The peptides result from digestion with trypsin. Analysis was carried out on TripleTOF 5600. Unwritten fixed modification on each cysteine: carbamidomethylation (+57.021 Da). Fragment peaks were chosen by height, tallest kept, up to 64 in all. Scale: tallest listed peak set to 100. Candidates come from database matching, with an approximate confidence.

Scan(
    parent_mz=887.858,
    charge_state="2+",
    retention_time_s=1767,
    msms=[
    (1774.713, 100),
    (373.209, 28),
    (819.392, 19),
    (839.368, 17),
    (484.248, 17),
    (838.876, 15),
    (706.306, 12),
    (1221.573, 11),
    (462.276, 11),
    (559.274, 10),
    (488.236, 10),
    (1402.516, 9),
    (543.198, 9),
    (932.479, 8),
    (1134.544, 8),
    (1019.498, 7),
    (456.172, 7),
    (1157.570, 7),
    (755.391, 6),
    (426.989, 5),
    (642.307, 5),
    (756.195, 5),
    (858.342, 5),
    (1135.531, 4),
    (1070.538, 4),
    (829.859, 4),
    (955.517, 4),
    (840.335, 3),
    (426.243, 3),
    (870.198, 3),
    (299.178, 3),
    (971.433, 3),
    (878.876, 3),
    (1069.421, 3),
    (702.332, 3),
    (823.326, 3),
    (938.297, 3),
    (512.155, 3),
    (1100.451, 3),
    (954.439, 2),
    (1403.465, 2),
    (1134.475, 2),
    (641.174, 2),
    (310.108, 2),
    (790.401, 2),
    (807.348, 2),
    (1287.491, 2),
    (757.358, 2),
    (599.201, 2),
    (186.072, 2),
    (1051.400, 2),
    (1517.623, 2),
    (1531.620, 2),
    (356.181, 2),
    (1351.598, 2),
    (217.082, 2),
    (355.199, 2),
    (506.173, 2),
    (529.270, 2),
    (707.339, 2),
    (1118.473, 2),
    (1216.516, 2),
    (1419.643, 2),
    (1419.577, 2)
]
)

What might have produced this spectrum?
{"GAES(ph)ESDSILM(ox)ADPEK": 0.98}

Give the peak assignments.
* 217.082 = internal-ES
* 355.199 = y_3-H2O
* 356.181 = y_3-NH3
* 373.209 = y_3
* 456.172 = b_5-H3PO4
* 488.236 = y_4
* 543.198 = b_6-H3PO4
* 559.274 = y_5
* 641.174 = b_6
* 642.307 = y_6-CH4SO
* 706.306 = y_6
* 755.391 = y_7-CH4SO
* 756.195 = b_7
* 819.392 = y_7
* 838.876 = precursor-H3PO4(2+)
* 858.342 = b_9-H3PO4
* 932.479 = y_8
* 938.297 = b_9-H2O
* 955.517 = y_9-CH4SO
* 971.433 = b_10-H3PO4
* 1019.498 = y_9
* 1051.400 = b_10-H2O
* 1069.421 = b_10
* 1070.538 = y_10-CH4SO
* 1118.473 = b_11-H3PO4
* 1134.544 = y_10
* 1157.570 = y_11-CH4SO
* 1221.573 = y_11
* 1287.491 = b_12
* 1402.516 = b_13
* 1419.643 = y_13-H3PO4
* 1517.623 = y_13
* 1774.713 = precursor

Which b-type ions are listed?
b6, b7, b10, b12 and b13.

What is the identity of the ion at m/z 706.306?
The peak at m/z 706.306 is the ion y_6, which here means the last 6 residues (MADPEK), charge 1+.

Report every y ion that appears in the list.
y3, y4, y5, y6, y7, y8, y9, y10, y11 and y13.

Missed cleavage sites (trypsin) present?
None.